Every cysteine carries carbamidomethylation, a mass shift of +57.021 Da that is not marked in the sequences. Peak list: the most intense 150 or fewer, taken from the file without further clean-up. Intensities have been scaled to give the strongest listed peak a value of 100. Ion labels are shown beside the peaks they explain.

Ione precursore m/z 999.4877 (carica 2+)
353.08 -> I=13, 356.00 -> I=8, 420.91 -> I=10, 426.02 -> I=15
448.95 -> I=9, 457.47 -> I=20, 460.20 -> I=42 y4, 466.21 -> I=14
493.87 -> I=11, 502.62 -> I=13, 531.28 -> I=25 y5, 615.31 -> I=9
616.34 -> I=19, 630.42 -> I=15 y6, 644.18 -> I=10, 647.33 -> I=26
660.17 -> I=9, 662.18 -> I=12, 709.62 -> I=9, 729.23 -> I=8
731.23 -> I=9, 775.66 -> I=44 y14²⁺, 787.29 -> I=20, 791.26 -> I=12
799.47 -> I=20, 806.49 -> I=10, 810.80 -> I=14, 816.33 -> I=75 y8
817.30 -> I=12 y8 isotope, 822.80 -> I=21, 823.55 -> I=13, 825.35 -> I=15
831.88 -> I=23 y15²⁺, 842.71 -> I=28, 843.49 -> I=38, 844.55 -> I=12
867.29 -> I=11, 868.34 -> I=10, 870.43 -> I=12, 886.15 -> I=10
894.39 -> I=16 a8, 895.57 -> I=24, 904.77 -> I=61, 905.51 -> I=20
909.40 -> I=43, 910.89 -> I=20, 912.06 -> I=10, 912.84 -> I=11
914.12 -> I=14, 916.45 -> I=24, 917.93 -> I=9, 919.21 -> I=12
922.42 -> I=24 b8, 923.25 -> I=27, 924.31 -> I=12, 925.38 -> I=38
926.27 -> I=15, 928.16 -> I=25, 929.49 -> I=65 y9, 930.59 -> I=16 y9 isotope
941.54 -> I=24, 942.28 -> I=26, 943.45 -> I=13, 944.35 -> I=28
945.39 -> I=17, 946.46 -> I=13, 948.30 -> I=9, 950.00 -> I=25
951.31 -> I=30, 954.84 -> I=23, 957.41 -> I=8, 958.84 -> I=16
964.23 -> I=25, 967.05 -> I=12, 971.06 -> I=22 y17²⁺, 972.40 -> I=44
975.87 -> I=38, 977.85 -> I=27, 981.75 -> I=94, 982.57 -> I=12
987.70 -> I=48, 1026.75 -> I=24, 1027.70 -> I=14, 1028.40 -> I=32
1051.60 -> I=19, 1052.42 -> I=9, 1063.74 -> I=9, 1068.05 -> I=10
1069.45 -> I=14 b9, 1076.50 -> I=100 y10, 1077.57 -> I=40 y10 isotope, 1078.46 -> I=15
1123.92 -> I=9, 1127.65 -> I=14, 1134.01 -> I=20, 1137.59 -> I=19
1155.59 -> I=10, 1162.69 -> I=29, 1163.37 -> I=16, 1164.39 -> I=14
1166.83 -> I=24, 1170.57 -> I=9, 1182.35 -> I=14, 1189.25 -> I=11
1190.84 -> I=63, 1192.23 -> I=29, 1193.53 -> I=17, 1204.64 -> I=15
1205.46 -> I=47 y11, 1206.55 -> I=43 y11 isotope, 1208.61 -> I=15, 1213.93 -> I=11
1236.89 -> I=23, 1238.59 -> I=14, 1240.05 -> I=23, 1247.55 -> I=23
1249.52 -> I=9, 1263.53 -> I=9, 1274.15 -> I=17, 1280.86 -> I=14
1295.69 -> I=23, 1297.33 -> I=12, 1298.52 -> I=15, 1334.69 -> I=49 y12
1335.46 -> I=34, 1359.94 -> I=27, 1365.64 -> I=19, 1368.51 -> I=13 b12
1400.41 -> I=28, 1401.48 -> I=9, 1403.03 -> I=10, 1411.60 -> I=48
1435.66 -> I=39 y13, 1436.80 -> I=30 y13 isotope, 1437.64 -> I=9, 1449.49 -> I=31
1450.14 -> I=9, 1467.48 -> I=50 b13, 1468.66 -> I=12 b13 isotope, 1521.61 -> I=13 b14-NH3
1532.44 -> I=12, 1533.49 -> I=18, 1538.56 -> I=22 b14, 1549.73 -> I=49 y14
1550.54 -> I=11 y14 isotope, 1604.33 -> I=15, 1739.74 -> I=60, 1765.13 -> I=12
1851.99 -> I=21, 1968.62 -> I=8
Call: GDYLNTEEFIDAVAAELK
Confidence: 99%
Mods: none; Molecular formula: C89H136N20O32; Theoretical neutral mass: 1996.9630 Da; Mass error: -1.1 ppm; Explained intensity: 28%; Observed mass: 1996.961 Da

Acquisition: The peptides come from proteins digested with trypsin. The technique used to fragment the peptides was CID. Fragment tolerance: 0.5 m/z.